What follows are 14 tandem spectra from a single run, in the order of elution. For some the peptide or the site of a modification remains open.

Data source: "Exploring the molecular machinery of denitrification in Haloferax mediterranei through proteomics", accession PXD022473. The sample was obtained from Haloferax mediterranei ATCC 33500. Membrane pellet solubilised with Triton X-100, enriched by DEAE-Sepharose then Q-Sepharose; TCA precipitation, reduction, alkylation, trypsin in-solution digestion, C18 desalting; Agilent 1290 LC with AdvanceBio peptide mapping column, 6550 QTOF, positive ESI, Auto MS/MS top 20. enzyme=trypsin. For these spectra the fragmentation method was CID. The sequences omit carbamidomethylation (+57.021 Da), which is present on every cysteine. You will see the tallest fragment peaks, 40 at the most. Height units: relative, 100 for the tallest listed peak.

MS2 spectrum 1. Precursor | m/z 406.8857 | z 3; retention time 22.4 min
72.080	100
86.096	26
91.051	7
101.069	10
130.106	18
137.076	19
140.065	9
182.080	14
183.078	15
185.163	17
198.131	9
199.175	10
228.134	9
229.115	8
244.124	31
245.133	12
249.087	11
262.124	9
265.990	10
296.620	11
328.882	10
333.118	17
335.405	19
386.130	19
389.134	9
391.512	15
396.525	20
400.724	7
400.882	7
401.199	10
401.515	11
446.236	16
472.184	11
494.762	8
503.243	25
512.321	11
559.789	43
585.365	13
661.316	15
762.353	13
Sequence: VIDKTDEELR at M+1 [0.98]
Modifications: none; Formula: C51H88N14O20; Cleavages seen: 5 of 9; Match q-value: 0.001
Fragment ions: 72.08 V immonium, 86.10 L/I immonium, 185.16 a2, 400.88 p-NH3+++, 401.20 b7++, 503.24 y8++, 559.79 y9++, 661.32 y5, 762.35 y6

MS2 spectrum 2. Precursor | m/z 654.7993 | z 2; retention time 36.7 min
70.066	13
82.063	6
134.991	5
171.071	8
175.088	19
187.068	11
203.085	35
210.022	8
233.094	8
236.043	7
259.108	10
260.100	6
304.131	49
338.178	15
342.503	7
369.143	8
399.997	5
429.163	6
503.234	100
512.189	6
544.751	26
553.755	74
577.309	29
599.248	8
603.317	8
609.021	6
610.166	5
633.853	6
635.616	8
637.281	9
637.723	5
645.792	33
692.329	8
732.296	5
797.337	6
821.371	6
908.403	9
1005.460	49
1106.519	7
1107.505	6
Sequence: AMTPSEDPAAYR [0.99]
Modifications: none; Formula: C55H85N15O20S; Cleavages seen: 7 of 11; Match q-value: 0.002
Fragment ions: 70.07 P immonium, 175.09 a2, 203.09 b2, 233.09 int MT, 304.13 b3, 338.18 y2, 429.16 int PSED, 503.23 y9++, 544.75 y10-H2O++, 553.76 y10++, 577.31 y5, 599.25 b6-H2O, 645.79 p-H2O++, 692.33 y6, 732.30 b7, 821.37 y7, 908.40 y8, 1005.46 y9, 1106.52 y10

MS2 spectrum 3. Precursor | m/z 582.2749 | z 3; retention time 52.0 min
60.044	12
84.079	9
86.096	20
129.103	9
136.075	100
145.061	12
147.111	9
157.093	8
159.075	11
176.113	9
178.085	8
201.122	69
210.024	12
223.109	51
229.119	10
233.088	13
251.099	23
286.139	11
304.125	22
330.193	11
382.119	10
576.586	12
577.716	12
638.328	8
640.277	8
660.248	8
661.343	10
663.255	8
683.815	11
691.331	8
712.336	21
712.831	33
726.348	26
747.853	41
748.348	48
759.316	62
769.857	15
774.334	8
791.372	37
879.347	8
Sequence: YSAGADDFEKWEK[Carbamyl]R [0.35]; else something unlisted [0.65]
Fragment ions: 60.04 S immonium, 84.08 K-NH3 immonium, 136.08 Y immonium, 159.08 int SA, 223.11 a2, 233.09 b2-H2O, 251.10 b2, 304.13 b3-H2O, 576.59 p-NH3+++, 661.34 y4, 683.82 y10++, 712.34 y11++, 712.83 y11++ 13C, 747.85 y12++, 791.37 y13++

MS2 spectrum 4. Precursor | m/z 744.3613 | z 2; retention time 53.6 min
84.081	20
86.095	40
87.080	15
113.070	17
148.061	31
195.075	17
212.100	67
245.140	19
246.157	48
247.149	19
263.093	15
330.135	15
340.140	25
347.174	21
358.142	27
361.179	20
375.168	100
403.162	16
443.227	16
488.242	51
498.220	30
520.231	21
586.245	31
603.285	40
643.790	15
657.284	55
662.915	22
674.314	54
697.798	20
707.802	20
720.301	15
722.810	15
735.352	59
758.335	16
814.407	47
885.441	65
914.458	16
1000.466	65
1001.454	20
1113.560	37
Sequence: [Delta:H(2)C(2)]-QGYLDAAPDGIDAR [0.90]
Modifications: an acetaldehyde adduct on the N-terminus; Cleavages seen: 7 of 13; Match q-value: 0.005
Fragment ions: 86.10 L/I immonium, 195.08 b2-NH3, 212.10 b2, 246.16 y2, 347.17 a3, 358.14 b3-NH3, 361.18 y3, 375.17 b3, 443.23 y9++, 488.24 b4, 498.22 int PDGID, 586.25 b5-NH3, 603.29 b5, 657.28 b6-NH3, 674.31 b6, 735.35 p-H2O++, 814.41 y8, 885.44 y9, 1000.47 y10, 1113.56 y11

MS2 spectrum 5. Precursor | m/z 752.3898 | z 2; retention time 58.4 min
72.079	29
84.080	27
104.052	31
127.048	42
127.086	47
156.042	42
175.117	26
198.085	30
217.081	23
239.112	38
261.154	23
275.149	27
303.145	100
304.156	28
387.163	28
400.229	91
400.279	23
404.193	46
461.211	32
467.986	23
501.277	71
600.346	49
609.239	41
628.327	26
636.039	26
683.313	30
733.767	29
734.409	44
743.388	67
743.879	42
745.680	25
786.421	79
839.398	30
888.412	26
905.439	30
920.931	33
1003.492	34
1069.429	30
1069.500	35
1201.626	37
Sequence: MK[Carbamyl]TNSLWVTPQR [0.75]; else [Carbamyl]-MKTNSLWVTPQR [0.10]
Positional isomers that this scan does not fully resolve.
Fragment ions (first sequence): 72.08 V immonium, 104.05 M immonium, 175.12 y1, 275.15 a2, 303.15 b2, 387.16 b3-NH3, 400.23 y3, 404.19 b3, 501.28 y4, 600.35 y5, 743.39 p-H2O++, 743.88 p-NH3++, 786.42 y6, 1003.49 b8, 1201.63 b10

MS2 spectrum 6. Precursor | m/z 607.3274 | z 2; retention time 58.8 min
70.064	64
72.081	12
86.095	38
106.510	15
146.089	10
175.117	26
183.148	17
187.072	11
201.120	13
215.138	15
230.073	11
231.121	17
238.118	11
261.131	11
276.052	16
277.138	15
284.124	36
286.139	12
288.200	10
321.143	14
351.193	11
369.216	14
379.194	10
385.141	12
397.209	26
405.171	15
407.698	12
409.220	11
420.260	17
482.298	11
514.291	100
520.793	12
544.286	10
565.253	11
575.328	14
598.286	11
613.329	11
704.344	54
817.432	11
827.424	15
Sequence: [Formyl]-GTPLIQCQIR [0.70]; else GT[Formyl]PLIQCQIR [0.15]; else something unlisted [0.15]
Positional isomers that this scan does not fully resolve.
Fragment ions (first sequence): 70.06 P immonium, 86.10 L/I immonium, 175.12 y1, 187.07 b2, 284.12 b3, 288.20 y2, 379.19 b4-H2O, 397.21 b4, 409.22 y6++, 514.29 y8++, 704.34 y5, 817.43 y6

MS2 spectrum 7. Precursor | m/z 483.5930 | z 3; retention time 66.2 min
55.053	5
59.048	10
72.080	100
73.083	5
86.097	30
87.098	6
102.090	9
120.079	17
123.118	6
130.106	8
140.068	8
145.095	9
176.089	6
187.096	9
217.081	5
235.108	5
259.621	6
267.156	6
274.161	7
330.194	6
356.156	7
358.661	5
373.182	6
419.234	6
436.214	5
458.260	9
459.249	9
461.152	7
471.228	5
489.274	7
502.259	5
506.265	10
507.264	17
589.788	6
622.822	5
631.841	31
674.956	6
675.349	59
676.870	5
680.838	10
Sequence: unassigned

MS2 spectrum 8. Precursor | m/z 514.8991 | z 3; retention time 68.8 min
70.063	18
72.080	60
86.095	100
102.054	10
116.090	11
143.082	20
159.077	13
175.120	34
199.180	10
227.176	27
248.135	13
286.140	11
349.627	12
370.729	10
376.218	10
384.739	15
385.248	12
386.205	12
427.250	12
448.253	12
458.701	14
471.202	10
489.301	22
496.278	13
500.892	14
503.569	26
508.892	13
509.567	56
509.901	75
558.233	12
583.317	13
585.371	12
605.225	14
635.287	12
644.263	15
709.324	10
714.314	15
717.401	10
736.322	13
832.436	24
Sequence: AALGDMELDETLAR, carrying a calcium ion in place of two protons (+37.947 Da) at an undetermined site [0.25]; else something unlisted [0.75]
Fragment ions: 86.10 L/I immonium, 102.05 E immonium, 143.08 b2, 175.12 y1, 286.14 int LGD, 508.89 p-H2O+++, 558.23 y9++, 644.26 y11++, 736.32 y13++

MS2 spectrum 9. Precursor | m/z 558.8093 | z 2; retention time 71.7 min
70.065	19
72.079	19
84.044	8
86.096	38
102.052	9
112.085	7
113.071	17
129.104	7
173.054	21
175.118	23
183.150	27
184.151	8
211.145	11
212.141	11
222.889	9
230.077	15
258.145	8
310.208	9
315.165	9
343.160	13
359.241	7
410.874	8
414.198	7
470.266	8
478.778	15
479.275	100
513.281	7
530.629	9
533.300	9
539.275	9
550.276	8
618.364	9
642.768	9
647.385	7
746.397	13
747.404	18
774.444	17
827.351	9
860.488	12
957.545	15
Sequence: [Carbamyl]-EGIAGIISTGR [0.90]
Modifications: carbamylation on the N-terminus; Formula: C46H81N15O17; Cleavages seen: 6 of 10; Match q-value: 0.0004
Fragment ions: 84.04 E-H2O immonium, 86.10 L/I immonium, 112.09 R-NH3 immonium, 173.05 b1, 175.12 y1, 230.08 b2, 315.17 a3, 343.16 b3, 414.20 b4, 533.30 y5, 774.44 y8

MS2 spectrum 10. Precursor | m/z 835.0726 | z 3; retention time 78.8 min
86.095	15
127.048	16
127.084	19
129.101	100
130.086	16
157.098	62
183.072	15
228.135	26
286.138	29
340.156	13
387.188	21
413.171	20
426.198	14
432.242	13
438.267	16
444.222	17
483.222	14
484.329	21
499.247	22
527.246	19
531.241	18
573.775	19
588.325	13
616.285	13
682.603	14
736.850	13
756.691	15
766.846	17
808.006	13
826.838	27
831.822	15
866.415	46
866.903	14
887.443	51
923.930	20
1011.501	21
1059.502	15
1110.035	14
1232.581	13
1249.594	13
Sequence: [Carbamyl]-IETGTLNPGDNVSFQPSDVGGEVK [0.40]; else something unlisted [0.60]
Fragment ions: 86.10 L/I immonium, 129.10 a1, 130.09 y1-NH3, 157.10 b1, 228.14 int LN, 286.14 b2, 387.19 b3, 426.20 b4-H2O, 432.24 y4, 444.22 y9++, 499.25 y10-H2O++, 527.25 b5-H2O, 588.33 y6, 866.42 y17++, 887.44 y9, 1232.58 y12-NH3, 1249.59 y12

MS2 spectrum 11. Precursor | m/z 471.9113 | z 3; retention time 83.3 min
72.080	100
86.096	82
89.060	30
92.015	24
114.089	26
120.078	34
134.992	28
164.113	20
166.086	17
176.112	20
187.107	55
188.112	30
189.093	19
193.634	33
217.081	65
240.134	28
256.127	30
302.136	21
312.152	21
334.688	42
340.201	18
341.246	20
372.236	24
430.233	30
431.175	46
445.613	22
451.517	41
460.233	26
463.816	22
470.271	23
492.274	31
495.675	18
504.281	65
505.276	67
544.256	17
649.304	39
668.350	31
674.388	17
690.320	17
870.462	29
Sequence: DVSELVD[Dehydrated]GIDTLR [0.30]; else something unlisted [0.70]
Fragment ions: 72.08 V immonium, 86.10 L/I immonium, 187.11 a2, 302.14 b3, 431.18 b4, 492.27 y9++, 504.28 y4, 544.26 b5, 674.39 y6, 870.46 y8

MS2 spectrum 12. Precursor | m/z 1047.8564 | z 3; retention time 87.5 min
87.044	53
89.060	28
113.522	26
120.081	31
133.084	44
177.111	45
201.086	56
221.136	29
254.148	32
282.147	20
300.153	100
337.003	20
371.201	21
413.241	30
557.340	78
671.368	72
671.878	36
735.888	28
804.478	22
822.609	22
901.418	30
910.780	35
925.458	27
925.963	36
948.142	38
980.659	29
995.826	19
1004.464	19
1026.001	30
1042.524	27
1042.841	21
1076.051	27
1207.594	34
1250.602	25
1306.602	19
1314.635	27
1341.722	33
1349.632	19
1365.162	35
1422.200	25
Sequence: EAVLTQSDFTSIGTAQEPQAGGGAFVPVSVR plus a sodium ion in place of a proton (+21.982 Da), site not determined [0.40]; else something unlisted [0.60]
Fragment ions: 120.08 F immonium, 201.09 b2, 282.15 b3-H2O, 300.15 b3, 413.24 b4, 557.34 y5, 671.37 y14++, 925.46 y19++, 925.96 y19++ 13C, 1076.05 y22++, 1250.60 y25++, 1314.64 y26++, 1341.72 y14, 1365.16 y27++

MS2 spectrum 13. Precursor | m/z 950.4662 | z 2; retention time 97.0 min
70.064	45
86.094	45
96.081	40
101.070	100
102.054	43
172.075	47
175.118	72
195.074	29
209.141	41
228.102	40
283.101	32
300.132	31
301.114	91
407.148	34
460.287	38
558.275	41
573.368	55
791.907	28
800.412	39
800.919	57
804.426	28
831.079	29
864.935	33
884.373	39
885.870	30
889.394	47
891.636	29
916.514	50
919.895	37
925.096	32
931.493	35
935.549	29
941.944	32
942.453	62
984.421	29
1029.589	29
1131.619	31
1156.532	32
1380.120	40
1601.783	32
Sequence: GNQ[Deamidated]PDEQTLLDDLTALR [0.55]; else GNQPDEQ[Deamidated]TLLDDLTALR [0.15]; else something unlisted [0.30]
Positional isomers that this scan does not fully resolve.
Fragment ions (first sequence): 70.06 P immonium, 86.09 L/I immonium, 101.07 Q immonium, 102.05 E immonium, 172.08 b2, 175.12 y1, 283.10 b3-H2O, 301.11 b3, 460.29 y4, 573.37 y5, 791.91 y14-NH3++, 800.41 y14++, 800.92 y14++ 13C, 864.94 y15++, 916.51 y8, 941.94 p-NH3++, 942.45 p-NH3++ 13C, 984.42 b9, 1029.59 y9

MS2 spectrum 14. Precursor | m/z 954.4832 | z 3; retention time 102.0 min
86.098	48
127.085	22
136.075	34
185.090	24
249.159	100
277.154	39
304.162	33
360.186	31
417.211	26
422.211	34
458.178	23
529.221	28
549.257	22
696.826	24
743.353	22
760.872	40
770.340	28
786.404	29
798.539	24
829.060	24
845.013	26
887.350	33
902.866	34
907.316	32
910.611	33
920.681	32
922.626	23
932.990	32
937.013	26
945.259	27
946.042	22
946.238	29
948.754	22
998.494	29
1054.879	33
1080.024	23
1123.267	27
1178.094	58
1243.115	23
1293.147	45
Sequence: no peptide assigned